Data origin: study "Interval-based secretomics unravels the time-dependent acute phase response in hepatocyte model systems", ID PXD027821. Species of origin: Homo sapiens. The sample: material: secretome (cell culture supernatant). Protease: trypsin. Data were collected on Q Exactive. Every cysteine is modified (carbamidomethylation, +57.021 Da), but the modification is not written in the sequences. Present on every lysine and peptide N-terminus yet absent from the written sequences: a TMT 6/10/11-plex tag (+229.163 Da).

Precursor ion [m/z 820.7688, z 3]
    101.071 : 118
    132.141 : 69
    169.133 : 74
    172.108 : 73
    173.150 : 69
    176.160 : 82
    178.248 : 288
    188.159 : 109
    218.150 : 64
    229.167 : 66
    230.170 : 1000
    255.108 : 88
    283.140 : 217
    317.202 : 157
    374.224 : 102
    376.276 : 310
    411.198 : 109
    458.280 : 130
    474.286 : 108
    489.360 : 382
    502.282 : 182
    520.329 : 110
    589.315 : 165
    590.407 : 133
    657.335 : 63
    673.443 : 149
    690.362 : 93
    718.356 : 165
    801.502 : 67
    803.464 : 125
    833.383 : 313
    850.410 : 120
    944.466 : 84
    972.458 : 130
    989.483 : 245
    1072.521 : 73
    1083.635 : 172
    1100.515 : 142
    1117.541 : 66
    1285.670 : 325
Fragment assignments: 230.170 whole tag, 489.360 y_2, 833.383 b_6, 376.276 y_1, 989.483 b_7, 283.140 internal-PGQ, 502.282 b_3, 1083.635 y_8-CH4SO, 589.315 b_4, 718.356 b_5, 317.202 b_1, 673.443 y_4-CH4SO, 1100.515 b_8-NH3, 590.407 y_3, 972.458 b_7-NH3, 101.071 imm. Q, 411.198 internal-PGQQ, 474.286 a_3, 374.224 b_2, 690.362 a_5, 801.502 y_5-CH4SO, 1117.541 b_8, 657.335 b_10²⁺
Call: SGQSEDRQPVPGQQM[Oxidation]TLK - 0.99
Theoretical neutral mass: 2459.2844 Da | Precursor mass error: +0.1 ppm | Bond coverage: 12 of 17 | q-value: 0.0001 | Protein match: Complement C3 (C3, P01024) | Taxon: Homo sapiens | Neutral mass: 2459.285 Da